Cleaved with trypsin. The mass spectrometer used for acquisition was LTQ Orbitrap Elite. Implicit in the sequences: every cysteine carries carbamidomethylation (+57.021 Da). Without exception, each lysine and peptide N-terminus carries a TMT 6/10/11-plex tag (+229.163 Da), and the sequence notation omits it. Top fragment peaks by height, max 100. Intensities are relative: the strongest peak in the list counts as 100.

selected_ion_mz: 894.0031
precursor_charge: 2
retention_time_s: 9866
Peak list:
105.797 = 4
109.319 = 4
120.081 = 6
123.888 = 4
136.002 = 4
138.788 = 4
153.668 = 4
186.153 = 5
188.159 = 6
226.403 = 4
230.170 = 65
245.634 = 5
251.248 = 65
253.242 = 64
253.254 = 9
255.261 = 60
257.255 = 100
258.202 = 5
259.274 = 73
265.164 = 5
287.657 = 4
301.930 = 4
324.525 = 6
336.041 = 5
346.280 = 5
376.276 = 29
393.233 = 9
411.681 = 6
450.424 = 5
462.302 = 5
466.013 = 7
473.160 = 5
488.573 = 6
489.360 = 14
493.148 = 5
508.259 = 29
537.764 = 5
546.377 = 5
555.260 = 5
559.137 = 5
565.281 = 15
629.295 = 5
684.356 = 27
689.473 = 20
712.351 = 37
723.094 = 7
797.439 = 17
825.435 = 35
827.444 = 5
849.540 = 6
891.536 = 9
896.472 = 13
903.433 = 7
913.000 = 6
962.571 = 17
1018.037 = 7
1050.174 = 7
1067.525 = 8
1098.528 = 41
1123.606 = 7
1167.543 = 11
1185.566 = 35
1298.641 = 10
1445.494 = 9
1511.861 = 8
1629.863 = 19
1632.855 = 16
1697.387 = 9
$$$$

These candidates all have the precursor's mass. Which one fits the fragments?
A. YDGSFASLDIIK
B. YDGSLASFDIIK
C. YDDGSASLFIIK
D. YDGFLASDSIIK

Option D. The matched b and y ions number 7 for A, 7 for B, 6 for C and 14 for D.

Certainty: 99%
Peak annotations: imm F = 120.081 | intact tag = 230.170 | y1 = 376.276 | b1 = 393.233 | y2 = 489.360 | b2 = 508.259 | b3 = 565.281 | a4 = 684.356 | y4 = 689.473 | b4 = 712.351 | a5 = 797.439 | b5 = 825.435 | y6 = 891.536 | b6 = 896.472 | y7 = 962.571 | b8 = 1098.528 | b9-H2O = 1167.543 | b9 = 1185.566 | b10 = 1298.641